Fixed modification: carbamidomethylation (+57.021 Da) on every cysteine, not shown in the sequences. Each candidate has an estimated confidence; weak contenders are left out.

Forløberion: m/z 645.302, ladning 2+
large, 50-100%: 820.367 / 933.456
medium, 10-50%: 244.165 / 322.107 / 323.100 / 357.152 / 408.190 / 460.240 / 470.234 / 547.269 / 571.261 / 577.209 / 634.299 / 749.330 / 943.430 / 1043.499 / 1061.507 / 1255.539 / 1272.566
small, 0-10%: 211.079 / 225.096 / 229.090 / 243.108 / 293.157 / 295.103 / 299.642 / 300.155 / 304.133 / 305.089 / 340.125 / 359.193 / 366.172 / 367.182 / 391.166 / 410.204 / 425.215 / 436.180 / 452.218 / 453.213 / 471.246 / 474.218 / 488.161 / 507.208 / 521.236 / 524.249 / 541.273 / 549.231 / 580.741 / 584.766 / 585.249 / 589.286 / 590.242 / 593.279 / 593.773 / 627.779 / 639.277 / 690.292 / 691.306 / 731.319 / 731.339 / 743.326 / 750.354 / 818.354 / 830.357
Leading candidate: NNQLADSSTDPK, 0.99
Theoretical neutral mass: 1288.5895 Da
Intensity explained: 65%
Cleavages seen: 9 of 11
Protein: Microsomal dipeptidase (CCNA_02832, A0A0H3CAT8)
Location: 194-205
Taxon: Caulobacter vibrioides
Measured neutral mass: 1288.589 Da
Residues whose order the peaks leave open: P11-K12
Matched peaks:
211.079,b2-H2O
229.090,b2
243.108,NQ internal
244.165,y2
300.155,LAD internal
340.125,b3-NH3
357.152,b3
359.193,y3
452.218,b4-H2O
453.213,b4-NH3
460.240,y4
470.234,b4
524.249,b5-NH3
541.273,b5
547.269,y5
634.299,y6
639.277,b6-NH3
731.319,y7-H2O
743.326,b7
749.330,y7
820.367,y8
830.357,b8
933.456,y9
1043.499,y10-H2O
1061.507,y10

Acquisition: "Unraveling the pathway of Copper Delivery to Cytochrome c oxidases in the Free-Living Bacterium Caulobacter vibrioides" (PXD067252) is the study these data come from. In terms of species, the sample is from Caulobacter vibrioides NA1000. Sample details: strain: NA1000; material: whole cells. Enzymatic digestion was performed using trypsin. The data come from timsTOF Pro.